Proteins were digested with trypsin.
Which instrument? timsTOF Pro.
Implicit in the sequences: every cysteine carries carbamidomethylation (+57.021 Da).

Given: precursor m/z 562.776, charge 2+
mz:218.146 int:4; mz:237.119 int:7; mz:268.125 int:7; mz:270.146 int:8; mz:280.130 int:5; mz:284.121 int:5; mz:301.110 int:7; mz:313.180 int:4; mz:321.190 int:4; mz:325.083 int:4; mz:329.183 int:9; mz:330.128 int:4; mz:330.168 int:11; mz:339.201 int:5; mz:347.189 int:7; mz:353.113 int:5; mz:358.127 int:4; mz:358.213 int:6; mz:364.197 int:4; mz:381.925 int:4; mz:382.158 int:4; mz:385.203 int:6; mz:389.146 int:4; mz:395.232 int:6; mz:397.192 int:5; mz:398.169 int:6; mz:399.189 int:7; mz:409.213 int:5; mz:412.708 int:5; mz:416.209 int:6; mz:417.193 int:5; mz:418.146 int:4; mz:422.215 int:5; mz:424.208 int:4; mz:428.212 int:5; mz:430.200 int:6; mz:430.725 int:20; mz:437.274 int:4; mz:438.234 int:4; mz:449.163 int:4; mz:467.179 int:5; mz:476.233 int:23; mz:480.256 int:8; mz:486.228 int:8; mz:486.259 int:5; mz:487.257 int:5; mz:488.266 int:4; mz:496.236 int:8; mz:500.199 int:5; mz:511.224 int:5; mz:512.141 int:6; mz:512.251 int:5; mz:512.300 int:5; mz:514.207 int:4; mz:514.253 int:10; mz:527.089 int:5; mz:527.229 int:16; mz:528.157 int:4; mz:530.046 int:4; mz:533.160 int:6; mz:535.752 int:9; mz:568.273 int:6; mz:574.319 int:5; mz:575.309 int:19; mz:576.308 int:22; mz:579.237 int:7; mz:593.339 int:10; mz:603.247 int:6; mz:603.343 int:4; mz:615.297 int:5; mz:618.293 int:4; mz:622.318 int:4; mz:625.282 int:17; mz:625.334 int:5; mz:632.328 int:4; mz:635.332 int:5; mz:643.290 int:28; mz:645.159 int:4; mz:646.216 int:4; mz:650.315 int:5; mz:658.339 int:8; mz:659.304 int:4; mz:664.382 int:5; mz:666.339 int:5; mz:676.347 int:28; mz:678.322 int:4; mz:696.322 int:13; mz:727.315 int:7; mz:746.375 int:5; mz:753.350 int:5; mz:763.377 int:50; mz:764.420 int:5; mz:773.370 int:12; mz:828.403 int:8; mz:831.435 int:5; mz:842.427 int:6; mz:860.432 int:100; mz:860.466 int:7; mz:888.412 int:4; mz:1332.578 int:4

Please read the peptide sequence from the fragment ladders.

Precursor m/z = 562.776, charge = 2+, neutral mass = 1123.537 Da.

Series: y; read from: C-terminus; start: water plus a proton (19.018):
y2 218.146: +199.128 = possibly A + K (order not shown)
y3 347.189: +129.043 = E
y4 476.233: +129.044 = E
y5 575.309: +99.076 = V
y6 676.347: +101.038 = T
y7 763.377: +87.030 = S
y8 860.432: +97.055 = P
Spacing between the final y ion and MH+: 264.11 = possibly T + Y (order not shown)

What the steps support is <264.11>PSTVEE<199.128>; they leave the rest open.

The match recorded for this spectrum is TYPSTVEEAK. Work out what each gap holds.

264.11 = TY (calculated 264.111)
199.128 = AK (calculated 199.132)
Total: 1123.540 Da calculated, 1123.537 Da from the precursor.

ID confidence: confident, 99%
Annotation: y2 218.146 | a2 237.119 | y3-H2O 329.183 | int EEA 330.128 | y3-NH3 330.168 | y3 347.189 | int PSTV 385.203 | int STVE 417.193 | y8++ 430.725 | y4 476.233 | y9++ 512.251 | y5 575.309 | int PSTVEE 643.290 | y6-H2O 658.339 | y6 676.347 | y7 763.377 | y8-H2O 842.427 | y8 860.432